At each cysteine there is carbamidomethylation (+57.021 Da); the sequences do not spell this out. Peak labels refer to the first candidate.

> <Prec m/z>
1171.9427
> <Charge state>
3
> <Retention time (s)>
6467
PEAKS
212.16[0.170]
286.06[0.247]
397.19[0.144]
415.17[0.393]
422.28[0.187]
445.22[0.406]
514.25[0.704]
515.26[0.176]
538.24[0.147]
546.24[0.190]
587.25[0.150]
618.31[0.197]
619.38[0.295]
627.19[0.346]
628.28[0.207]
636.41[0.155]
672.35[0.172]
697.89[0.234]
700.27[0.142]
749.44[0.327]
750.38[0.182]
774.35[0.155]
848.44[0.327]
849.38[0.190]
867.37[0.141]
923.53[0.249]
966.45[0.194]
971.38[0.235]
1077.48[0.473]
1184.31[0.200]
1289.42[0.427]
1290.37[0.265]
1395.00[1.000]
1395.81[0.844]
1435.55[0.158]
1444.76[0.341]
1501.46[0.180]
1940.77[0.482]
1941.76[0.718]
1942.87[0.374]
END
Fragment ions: 1435.55 [y12+], 1940.77 [y17+], 971.38 [y17++], 1077.48 [y19++ +LV], 1184.31 [y21++ +TI], 1289.42 [y23++ +PI], 1395.00 [y25++ +PN], 286.06 [b3+ +DGL], 415.17 [b4+ +E], 514.25 [b5+ +V], 627.19 [b6+ +I], 966.45 [y8-H2O+], 397.19 [b4-H2O+], 515.26 [b5+ 13C]
Sequences that fit: {"DGLEVIVPNPITILVPSTGYPRPTATWCFGDK": 0.90}
Molecular formula: C161H249N39O47S; Matched intensity: 43%; Cleavages seen: 10 of 31; Residues whose order the peaks leave open: D1-L3, P8-N9, P10-I11, T12-I13, L14-V15, P16-Y20, P21-K32

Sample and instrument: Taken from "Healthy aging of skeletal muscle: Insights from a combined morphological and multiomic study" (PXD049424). The sample was taken from Homo sapiens. Sample conditions: material: skeletal muscle biopsy; clinical group: healthy (no neuromuscular disorder); extract: whole tissue protein lysate, tryptic digest. The protease here was trypsin. MS instrument: Orbitrap Fusion Lumos | fragmentation: HCD. Expect fragment mass errors of up to 0.5 m/z.